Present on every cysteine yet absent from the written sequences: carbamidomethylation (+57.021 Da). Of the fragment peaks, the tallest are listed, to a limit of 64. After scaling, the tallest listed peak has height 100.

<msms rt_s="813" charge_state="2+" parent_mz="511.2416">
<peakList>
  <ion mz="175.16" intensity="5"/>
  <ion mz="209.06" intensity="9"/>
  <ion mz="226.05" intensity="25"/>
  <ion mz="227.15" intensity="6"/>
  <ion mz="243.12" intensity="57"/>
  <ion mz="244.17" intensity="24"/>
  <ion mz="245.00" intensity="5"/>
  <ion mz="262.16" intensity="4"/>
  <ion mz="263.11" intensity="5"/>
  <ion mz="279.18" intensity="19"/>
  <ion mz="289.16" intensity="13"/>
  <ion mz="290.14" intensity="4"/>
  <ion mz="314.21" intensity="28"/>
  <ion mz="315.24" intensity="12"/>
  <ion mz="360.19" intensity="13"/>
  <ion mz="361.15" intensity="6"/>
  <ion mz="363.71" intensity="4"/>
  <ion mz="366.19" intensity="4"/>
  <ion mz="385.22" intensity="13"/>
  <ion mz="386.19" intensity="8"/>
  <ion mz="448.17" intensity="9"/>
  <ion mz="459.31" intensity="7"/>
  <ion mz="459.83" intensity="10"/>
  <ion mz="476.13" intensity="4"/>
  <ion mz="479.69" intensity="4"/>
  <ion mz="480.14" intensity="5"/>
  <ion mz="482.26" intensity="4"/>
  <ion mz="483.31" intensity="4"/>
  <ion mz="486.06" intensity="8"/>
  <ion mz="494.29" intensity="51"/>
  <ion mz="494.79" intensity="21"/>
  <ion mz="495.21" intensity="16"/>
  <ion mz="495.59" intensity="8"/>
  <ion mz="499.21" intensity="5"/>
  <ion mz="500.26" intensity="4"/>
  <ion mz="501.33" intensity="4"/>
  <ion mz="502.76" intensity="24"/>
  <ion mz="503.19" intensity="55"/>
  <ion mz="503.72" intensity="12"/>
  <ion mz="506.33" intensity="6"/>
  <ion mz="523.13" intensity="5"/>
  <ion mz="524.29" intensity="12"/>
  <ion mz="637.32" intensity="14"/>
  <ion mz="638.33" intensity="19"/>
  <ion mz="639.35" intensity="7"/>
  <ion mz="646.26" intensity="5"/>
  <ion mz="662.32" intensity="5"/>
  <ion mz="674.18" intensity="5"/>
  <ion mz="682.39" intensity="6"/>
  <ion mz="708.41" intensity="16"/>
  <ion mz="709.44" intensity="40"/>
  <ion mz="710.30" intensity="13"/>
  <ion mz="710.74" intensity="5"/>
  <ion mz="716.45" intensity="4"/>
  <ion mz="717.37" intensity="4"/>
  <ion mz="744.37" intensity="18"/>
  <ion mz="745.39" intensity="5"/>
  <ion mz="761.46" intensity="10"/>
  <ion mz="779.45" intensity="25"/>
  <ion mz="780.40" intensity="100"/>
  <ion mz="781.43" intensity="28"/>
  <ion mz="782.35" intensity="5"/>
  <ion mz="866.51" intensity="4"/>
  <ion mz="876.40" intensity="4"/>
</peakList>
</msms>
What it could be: {"NQAANYANR": "99%"}
Mods: none
Error: -4.9 ppm
Matched intensity: 33%
Cleavages seen: 7 of 8
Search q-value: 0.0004
Protein match: Eukaryotic translation initiation factor 3 subunit D (AB1Y20_009702, A0AB34K1L3)
Species: Prymnesium parvum
Peak annotations: b2 243.12, precursor-NH3^2 503.19, b3 314.21, y7 779.45, b2-NH3 226.05, y6 708.41, y5 637.32, b4 385.22, y3 360.19, y2 289.16, y4-NH3 506.33, y1 175.16, b6 662.32, b5 499.21, y4^2 262.16, b5-NH3 482.26

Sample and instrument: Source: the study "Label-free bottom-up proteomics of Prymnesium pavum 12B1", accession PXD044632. Sample species: Prymnesium parvum. Recorded for this sample: strain: 12B1; material: lyophilized cell pellet; extract: tryptic peptides (urea/SDS lysate). Proteins were cut into peptides with trypsin. Setup: Orbitrap Fusion, CID. Fragments were measured at unit resolution, so match them within 0.5 m/z.